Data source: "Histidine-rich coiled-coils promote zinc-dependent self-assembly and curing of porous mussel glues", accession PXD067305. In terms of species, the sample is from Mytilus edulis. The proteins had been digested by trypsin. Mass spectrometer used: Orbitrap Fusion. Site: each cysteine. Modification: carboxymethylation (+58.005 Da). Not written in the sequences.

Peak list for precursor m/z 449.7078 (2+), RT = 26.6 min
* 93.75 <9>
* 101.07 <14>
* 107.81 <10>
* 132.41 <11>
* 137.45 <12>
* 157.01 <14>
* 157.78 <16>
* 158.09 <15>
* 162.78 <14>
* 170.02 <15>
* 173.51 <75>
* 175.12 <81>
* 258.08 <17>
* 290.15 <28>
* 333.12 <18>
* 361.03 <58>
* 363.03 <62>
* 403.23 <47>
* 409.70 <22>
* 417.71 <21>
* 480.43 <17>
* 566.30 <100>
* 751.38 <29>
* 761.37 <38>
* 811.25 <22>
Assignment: M[Oxidation]GQYLDR
ID confidence: 99%
Monoisotopic mass: 897.4015 Da
Error: -0.5 ppm
Share of listed intensity explained: 46%
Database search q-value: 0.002
Organism: Mytilus edulis
Order not shown by the fragments: G2-Q3
Fragment annotation: {"101.07": "Q immonium", "158.09": "y1-NH3", "175.12": "y1", "290.15": "y2", "333.12": "b3", "403.23": "y3", "417.71": "prec-CH4SO²⁺", "566.30": "y4", "751.38": "y6"}